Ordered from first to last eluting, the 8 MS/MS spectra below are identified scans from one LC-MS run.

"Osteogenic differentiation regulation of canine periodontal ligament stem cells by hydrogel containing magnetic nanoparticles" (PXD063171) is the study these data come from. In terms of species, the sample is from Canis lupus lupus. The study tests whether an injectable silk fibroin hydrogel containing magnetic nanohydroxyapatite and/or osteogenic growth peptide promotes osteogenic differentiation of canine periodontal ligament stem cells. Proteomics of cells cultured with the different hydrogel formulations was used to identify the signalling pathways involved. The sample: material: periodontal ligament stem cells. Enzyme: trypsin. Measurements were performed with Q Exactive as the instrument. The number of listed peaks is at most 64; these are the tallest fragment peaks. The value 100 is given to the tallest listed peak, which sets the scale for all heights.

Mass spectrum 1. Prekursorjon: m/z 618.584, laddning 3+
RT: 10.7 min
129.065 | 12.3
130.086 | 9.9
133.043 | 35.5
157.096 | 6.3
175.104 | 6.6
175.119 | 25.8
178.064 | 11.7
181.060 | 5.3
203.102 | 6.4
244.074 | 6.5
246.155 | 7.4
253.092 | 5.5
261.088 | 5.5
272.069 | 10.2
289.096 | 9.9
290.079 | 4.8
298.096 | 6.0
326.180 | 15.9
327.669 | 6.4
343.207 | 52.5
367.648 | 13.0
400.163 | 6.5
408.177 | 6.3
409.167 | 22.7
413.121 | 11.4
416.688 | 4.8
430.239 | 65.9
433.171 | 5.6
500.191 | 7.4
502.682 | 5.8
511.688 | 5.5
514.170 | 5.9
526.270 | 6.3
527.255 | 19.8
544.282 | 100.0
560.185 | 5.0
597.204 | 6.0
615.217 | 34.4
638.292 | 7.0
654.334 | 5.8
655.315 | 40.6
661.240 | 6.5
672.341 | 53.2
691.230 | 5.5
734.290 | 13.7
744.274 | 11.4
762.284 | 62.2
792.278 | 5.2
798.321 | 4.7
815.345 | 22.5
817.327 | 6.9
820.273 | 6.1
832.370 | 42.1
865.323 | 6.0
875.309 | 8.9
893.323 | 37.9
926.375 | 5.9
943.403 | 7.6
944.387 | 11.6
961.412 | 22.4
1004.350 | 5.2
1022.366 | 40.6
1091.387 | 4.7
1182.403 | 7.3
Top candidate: TTC[+57.0215]HDFMEC[+57.0215]QNSPAR
Probability: 99%
Ions assigned: immonium C(cam) (133.043), y1 (175.119), b2 (203.102), y2 (246.155), int. HD (253.092), int. ME (261.088), int. EC[+57.0215]-H2O (272.069), int. C[+57.0215]Q (289.096), int. EC[+57.0215] (290.079), int. C[+57.0215]H (298.096), y3-NH3 (326.180), y6-H2O++ (327.669), y3 (343.207), y7-NH3++ (408.177), int. C[+57.0215]HD (413.121), y7++ (416.688), y4 (430.239), b4 (500.191), b8-H2O++ (502.682), b8++ (511.688), int. TC[+57.0215]HD (514.170), y5-H2O (526.270), y5-NH3 (527.255), y5 (544.282), b5-H2O (597.204), b5 (615.217), y6-H2O (654.334), y6-NH3 (655.315), y6 (672.341), a6 (734.290), b6-H2O (744.274), b6 (762.284), y7-NH3 (815.345), y7 (832.370), b7-H2O (875.309), b7 (893.323), y8-H2O (943.403), y8-NH3 (944.387), y8 (961.412), b8-H2O (1004.350), b8 (1022.366), b9 (1182.403)

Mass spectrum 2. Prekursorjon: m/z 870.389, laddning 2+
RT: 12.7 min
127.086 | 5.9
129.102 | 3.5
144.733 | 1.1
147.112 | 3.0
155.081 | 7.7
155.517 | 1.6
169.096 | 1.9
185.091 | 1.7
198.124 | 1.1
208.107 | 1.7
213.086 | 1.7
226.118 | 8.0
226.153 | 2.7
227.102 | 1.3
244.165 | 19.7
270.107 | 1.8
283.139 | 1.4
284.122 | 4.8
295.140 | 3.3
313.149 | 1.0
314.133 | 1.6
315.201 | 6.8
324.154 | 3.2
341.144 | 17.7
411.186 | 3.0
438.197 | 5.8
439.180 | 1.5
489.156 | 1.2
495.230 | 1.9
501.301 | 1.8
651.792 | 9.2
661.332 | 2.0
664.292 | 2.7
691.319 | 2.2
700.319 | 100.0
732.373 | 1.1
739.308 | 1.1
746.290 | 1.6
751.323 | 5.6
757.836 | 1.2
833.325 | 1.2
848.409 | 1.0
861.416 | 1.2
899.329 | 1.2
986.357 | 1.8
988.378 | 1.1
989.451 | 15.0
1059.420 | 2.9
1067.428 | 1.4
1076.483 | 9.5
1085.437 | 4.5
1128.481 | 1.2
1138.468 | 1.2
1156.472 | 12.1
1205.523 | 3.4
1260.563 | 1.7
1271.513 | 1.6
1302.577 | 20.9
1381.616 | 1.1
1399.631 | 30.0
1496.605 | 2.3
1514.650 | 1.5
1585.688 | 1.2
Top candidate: GPADPPESPC[+57.0215]AC[+57.0215]SVAPK
Probability: 99%
Ions assigned: a2 (127.086), y1-H2O (129.102), y1 (147.112), b2 (155.081), int. PA (169.096), int. SP (185.091), a3 (198.124), b3-H2O (208.107), int. DP (213.086), b3 (226.118), y2-H2O (226.153), int. PE (227.102), y2 (244.165), int. PAD (284.122), a4 (313.149), int. PES (314.133), y3 (315.201), int. PPE (324.154), b4 (341.144), int. PPES (411.186), b5 (438.197), int. DPPE (439.180), int. PC[+57.0215]AC[+57.0215] (489.156), y9++ (495.230), y5 (501.301), y12++ (651.792), y6 (661.332), b7 (664.292), y13-H2O++ (691.319), y13++ (700.319), y7 (732.373), b8 (751.323), y14++ (757.836), y9 (989.451), y10 (1076.483), y11 (1205.523), y12 (1302.577), y13-H2O (1381.616), y13 (1399.631), b15 (1496.605), y14 (1514.650), y15 (1585.688)

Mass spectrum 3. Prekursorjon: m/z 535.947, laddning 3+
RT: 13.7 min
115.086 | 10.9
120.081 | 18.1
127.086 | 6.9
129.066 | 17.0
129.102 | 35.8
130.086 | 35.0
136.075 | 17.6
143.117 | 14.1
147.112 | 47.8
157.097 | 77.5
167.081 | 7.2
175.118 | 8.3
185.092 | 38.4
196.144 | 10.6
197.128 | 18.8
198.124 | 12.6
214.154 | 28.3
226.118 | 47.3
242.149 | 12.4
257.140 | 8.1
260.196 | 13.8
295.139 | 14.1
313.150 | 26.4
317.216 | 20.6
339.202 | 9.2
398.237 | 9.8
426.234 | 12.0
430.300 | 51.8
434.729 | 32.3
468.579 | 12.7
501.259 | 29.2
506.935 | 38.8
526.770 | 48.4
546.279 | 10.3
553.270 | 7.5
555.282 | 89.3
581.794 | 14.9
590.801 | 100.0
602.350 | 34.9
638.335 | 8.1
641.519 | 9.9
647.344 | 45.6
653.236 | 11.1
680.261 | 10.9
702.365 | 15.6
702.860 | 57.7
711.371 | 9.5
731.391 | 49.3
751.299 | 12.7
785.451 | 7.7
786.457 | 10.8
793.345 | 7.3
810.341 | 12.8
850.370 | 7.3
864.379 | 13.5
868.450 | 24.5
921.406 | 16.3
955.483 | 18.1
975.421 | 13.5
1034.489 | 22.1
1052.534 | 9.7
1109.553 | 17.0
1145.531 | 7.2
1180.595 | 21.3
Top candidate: SPQIAGPSHEGDLGLK
Probability: 99%
Ions assigned: int. AG (129.066), y1-H2O (129.102), y1-NH3 (130.086), y1 (147.112), a2 (157.097), b2-H2O (167.081), b2 (185.092), int. PQ-CO (198.124), int. QI-CO (214.154), int. PQ (226.118), int. QI (242.149), y2 (260.196), b3-H2O (295.139), b3 (313.150), y3 (317.216), int. PQI (339.202), a4 (398.237), b4 (426.234), y4 (430.300), y8++ (434.729), y15+++ (506.935), y10++ (526.770), y11-H2O++ (546.279), y11++ (555.282), y12-H2O++ (581.794), y12++ (590.801), y6 (602.350), y13-H2O++ (638.335), y13++ (647.344), y14-H2O++ (702.365), y14-NH3++ (702.860), y14++ (711.371), y7 (731.391), y8 (868.450), y9 (955.483), y10 (1052.534), y11 (1109.553), y12 (1180.595)

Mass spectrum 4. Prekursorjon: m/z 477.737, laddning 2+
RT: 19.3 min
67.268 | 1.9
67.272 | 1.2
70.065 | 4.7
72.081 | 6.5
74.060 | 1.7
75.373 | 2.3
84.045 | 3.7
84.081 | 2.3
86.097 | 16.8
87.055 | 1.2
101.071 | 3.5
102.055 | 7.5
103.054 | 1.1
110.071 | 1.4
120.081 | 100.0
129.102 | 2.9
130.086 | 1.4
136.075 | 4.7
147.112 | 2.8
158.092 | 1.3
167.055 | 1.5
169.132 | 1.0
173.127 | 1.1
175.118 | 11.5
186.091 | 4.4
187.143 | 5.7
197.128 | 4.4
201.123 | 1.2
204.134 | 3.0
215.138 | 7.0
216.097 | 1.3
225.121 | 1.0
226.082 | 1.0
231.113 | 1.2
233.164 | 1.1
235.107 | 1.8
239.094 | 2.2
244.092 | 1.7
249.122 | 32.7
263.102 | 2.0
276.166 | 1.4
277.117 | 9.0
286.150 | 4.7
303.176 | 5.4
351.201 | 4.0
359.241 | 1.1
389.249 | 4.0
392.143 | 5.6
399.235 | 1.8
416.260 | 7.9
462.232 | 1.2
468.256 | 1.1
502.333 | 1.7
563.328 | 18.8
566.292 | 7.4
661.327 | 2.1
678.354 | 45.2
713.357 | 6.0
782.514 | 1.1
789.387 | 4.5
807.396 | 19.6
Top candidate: FEDFLQR
Probability: 99%
Ions assigned: immonium E-H2O (84.045), immonium L/I (86.097), immonium Q (101.071), immonium E (102.055), immonium F (120.081), y1-NH3 (158.092), y1 (175.118), int. DF-CO (235.107), a2 (249.122), int. DF (263.102), b2 (277.117), y2-NH3 (286.150), y2 (303.176), b3 (392.143), y3-NH3 (399.235), y3 (416.260), y4 (563.328), y5-NH3 (661.327), y5 (678.354), y6-H2O (789.387), y6 (807.396)

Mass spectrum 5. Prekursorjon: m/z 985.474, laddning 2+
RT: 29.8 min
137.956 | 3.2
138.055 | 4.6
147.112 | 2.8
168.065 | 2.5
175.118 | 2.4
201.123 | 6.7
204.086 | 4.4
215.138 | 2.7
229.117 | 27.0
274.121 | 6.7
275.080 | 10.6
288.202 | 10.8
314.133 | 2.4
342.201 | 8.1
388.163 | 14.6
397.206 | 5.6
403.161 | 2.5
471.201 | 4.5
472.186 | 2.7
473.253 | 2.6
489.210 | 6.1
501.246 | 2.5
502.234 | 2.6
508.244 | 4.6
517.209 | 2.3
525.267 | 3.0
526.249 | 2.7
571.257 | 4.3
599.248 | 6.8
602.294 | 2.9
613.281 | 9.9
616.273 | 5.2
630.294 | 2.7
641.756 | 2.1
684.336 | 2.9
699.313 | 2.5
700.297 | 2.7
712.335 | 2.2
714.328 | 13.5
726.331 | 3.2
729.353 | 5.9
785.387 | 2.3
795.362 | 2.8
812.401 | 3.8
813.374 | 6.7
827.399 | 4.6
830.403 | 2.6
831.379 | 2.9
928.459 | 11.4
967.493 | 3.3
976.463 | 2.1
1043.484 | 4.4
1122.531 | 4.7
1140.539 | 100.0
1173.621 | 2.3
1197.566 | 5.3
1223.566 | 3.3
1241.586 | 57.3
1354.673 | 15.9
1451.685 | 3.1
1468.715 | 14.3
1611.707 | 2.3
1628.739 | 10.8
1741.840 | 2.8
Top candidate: VEIC[+57.0215]NLTPDTLTSESYK
Probability: 99%
Ions assigned: y1 (147.112), a2 (201.123), int. LT (215.138), b2 (229.117), int. IC[+57.0215] (274.121), int. C[+57.0215]N (275.080), int. TPD (314.133), b3 (342.201), int. IC[+57.0215]N (388.163), y3 (397.206), int. EIC[+57.0215] (403.161), int. C[+57.0215]NLT (489.210), int. IC[+57.0215]NL (501.246), b4 (502.234), int. EIC[+57.0215]N (517.209), y4 (526.249), b5-NH3 (599.248), y5 (613.281), b5 (616.273), b6-NH3 (712.335), y6 (714.328), b6 (729.353), b7-H2O (812.401), b7-NH3 (813.374), b7 (830.403), y8 (928.459), parent-H2O++ (976.463), y9 (1043.484), y10-H2O (1122.531), y10 (1140.539), y11-H2O (1223.566), y11 (1241.586), y12 (1354.673), y13-NH3 (1451.685), y13 (1468.715), y14-NH3 (1611.707), y14 (1628.739), y15 (1741.840)

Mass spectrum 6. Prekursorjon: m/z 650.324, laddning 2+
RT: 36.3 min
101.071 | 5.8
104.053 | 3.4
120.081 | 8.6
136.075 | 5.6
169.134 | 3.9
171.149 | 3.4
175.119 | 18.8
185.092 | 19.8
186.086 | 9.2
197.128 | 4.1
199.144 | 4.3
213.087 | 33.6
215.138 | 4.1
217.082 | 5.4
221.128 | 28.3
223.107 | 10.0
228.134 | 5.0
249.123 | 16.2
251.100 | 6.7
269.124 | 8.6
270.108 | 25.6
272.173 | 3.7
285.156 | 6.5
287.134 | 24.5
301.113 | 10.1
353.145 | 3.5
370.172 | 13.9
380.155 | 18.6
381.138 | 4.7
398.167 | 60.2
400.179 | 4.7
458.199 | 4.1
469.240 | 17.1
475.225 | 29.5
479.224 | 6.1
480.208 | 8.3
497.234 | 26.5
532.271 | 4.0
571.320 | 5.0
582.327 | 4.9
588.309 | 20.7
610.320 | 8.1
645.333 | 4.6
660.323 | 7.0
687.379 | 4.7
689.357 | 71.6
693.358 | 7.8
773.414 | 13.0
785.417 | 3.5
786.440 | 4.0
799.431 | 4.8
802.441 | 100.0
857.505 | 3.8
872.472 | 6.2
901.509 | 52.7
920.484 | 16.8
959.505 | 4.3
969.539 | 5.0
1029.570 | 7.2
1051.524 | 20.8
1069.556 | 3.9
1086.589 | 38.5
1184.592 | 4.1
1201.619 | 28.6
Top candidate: TFMFLQEEVR
Probability: 90%
Ions assigned: immonium Q (101.071), immonium M (104.053), immonium F (120.081), y1 (175.119), a2 (221.128), b2 (249.123), y4 (532.271), y6 (773.414), y7 (920.484), y8 (1051.524)

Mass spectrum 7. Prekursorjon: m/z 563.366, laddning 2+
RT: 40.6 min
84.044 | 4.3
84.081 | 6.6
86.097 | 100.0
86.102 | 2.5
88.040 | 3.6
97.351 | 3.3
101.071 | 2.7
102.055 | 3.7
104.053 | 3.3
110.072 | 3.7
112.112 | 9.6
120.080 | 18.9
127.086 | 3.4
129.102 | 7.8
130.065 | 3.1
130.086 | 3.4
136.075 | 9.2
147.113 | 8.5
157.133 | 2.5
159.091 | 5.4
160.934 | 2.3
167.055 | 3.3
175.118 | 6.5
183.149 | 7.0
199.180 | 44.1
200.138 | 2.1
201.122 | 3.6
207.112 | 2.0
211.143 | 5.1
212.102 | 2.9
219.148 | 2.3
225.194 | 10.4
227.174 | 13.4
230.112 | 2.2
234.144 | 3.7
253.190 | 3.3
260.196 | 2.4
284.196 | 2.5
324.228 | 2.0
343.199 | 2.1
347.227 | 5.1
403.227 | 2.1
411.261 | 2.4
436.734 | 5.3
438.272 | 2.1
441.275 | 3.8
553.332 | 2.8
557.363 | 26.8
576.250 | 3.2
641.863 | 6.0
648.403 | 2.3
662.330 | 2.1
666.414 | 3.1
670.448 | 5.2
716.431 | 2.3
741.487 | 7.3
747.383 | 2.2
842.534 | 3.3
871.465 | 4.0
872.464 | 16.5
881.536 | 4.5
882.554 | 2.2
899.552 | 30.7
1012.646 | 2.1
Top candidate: LLGTALPLLSK
Probability: 99%
Ions assigned: immonium K-NH3 (84.081), immonium L/I (86.097), y1-H2O (129.102), y1-NH3 (130.086), y1 (147.113), int. LP-CO (183.149), a2 (199.180), int. LS (201.122), int. LP (211.143), int. GTA-H2O (212.102), b2 (227.174), int. GTA (230.112), y2 (234.144), b3 (284.196), int. LPL (324.228), int. LGTA (343.199), y3 (347.227), int. PLLS (411.261), b5-H2O (438.272), y9-H2O++ (441.275), y5 (557.363), b7-H2O (648.403), b7 (666.414), y6 (670.448), y7 (741.487), y8 (842.534), y9-H2O (881.536), y9 (899.552)

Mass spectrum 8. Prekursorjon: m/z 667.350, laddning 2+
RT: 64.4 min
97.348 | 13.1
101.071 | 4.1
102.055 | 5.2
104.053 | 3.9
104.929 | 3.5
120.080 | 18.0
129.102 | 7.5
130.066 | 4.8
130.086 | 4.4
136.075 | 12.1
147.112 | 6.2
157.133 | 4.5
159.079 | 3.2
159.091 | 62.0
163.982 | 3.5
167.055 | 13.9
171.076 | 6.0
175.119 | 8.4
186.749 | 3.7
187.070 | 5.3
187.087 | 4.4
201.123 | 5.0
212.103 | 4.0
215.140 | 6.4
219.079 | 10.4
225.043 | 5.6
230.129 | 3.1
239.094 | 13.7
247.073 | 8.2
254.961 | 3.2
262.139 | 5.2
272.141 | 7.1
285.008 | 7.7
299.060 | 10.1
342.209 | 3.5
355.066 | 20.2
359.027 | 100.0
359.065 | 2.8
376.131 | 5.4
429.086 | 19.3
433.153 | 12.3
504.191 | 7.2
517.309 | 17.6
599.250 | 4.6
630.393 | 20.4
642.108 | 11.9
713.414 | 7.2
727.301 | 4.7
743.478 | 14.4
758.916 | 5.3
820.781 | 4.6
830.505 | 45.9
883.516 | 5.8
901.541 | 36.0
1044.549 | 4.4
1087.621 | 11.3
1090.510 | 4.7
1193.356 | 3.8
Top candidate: DMWASLLSAAIR
Probability: 99%
Ions assigned: immonium M (104.053), immonium W (159.091), y1 (175.119), a2 (219.079), b2 (247.073), b3 (433.153), b4 (504.191), y5 (517.309), y6 (630.393), y7 (743.478), y8 (830.505), y9 (901.541), y10 (1087.621)